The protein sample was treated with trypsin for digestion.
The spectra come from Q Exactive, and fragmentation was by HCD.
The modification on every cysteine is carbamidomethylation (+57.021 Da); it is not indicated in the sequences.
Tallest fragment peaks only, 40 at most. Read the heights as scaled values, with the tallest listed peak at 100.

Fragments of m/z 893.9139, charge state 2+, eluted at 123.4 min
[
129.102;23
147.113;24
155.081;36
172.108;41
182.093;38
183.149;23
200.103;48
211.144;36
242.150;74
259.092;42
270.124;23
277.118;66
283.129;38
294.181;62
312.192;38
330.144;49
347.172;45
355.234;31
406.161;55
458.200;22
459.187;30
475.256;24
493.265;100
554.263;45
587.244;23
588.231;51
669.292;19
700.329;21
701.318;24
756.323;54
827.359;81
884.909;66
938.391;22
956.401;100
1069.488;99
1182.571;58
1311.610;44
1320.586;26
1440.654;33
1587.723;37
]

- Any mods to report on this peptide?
  Nope.

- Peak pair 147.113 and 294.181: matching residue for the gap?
  The separation is 147.068, consistent with phenylalanine (F) at residue mass 147.068.

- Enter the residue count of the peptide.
  The peptide is 15 residues long.

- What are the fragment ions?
  147.113: y1 +K, 294.181: y2 +F, 554.263: y4 +ME, 669.292: y5 +D, 756.323: y6 +S, 827.359: y7 +A, 956.401: y8 +E, 1069.488: y9 +L, 1182.571: y10 +L, 1311.610: y11 +E, 1440.654: y12 +E, 1587.723: y13 +F, 200.103: b2 +QA, 347.172: b3 +F, 129.102: y1-18, 938.391: y8-18, 182.093: b2-18, 330.144: b3-17, 458.200: b4-18, 459.187: b4-17, 587.244: b5-18, 588.231: b5-17, 700.329: b6-18, 701.318: b6-17, 172.108: a2, 884.909: precursor-18^2, 259.092: int. EE, 277.118: int. FE, 406.161: int. FEE

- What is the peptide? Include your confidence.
  - QAFEELLEASDMEFK (prob. 0.99)

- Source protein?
  Peptidase M14 domain-containing protein (NEMVEDRAFT_v1g199717, A7RNH8), residues 74 to 88.

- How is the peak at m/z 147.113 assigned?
  The peak at m/z 147.113 is the ion y1, which here means the last residue (K), charge 1+.

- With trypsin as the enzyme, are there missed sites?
  Zero.

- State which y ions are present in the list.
  y1, y2, y4, y5, y6, y7, y8, y9, y10, y11, y12 and y13.